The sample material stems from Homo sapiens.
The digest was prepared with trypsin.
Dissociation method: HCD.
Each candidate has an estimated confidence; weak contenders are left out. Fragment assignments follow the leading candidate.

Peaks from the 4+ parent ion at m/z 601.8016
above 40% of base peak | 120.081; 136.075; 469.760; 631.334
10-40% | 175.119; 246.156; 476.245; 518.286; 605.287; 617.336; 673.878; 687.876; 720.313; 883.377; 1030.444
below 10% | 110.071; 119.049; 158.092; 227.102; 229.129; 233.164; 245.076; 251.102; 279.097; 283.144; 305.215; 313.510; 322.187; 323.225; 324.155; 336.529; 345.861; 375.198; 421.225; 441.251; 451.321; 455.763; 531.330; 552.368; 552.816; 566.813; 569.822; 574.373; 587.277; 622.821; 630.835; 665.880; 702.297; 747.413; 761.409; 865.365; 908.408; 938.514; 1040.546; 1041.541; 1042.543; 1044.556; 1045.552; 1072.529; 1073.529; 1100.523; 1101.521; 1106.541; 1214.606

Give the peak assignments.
{"175.12": "y(1)", "246.16": "y(2)", "375.20": "y(3)", "476.25": "y(4)", "605.29": "y(5)", "720.31": "y(6)", "883.38": "y(7)", "1030.44": "y(8)", "441.25": "b(5)++", "938.51": "b(6)", "469.76": "b(6)++", "313.51": "b(6)+++", "518.29": "b(7)++", "345.86": "b(7)+++", "566.81": "b(8)++", "631.33": "b(9)++", "421.23": "b(9)+++", "687.88": "b(10)++", "761.41": "b(11)++", "158.09": "y(1)-NH3", "229.13": "y(2)-NH3", "587.28": "y(5)-H2O", "865.37": "y(7)-H2O", "622.82": "b(9)-NH3++", "1106.54": "b(17)-H2O++", "227.10": "PE internal", "245.08": "DE internal", "251.10": "YD-CO internal", "279.10": "YD internal", "324.16": "PPE internal", "110.07": "Imm-H", "120.08": "Imm-F", "136.08": "Imm-Y", "305.22": "intact tag"}

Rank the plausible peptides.
[+304.2071]-RPEHGGPPELFYDETEAR, probability 99%

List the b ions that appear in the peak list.
b5, b6, b7, b8, b9, b10 and b11.